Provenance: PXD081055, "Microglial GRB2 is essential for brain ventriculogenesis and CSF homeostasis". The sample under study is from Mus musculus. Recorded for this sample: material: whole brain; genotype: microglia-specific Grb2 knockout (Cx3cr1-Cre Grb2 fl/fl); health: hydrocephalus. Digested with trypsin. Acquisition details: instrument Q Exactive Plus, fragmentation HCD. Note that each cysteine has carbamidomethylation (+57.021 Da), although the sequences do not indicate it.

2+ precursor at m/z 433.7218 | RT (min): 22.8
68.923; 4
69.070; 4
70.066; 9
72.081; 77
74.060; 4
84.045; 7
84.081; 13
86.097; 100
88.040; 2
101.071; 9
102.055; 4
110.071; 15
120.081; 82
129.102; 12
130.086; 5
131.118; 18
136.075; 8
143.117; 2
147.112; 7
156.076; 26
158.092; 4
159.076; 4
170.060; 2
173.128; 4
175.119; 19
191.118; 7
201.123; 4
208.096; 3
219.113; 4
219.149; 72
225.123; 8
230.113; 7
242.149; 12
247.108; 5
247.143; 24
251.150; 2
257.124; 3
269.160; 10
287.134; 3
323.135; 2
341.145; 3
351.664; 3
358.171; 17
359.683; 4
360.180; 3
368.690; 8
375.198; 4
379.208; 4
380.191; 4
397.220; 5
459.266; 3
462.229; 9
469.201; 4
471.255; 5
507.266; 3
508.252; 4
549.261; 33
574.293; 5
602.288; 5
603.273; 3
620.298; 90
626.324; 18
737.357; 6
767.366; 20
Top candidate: VFASSAER - 99%
Modifications: none | Formula: C37H59N11O13 | Calculated mass: 865.4294 Da | Intensity explained: 56% | Backbone bonds with an ion: 6 of 7 | From protein: Synaptosomal-associated protein 47 (Snap47, Q8R570) | Position in protein: 314-321 | Organism: Mus musculus | Neutral mass: 865.429 Da
Peak identities: immonium V = 72.081; immonium E-H2O = 84.045; immonium E = 102.055; immonium F = 120.081; y1-NH3 = 158.092; int AS = 159.076; y1 = 175.119; int FA-CO = 191.118; int FA = 219.113; a2 = 219.149; b2 = 247.143; y2-NH3 = 287.134; y3-NH3 = 358.171; y3 = 375.198; y4 = 462.229; y5 = 549.261; y6-H2O = 602.288; y6-NH3 = 603.273; y6 = 620.298; y7 = 767.366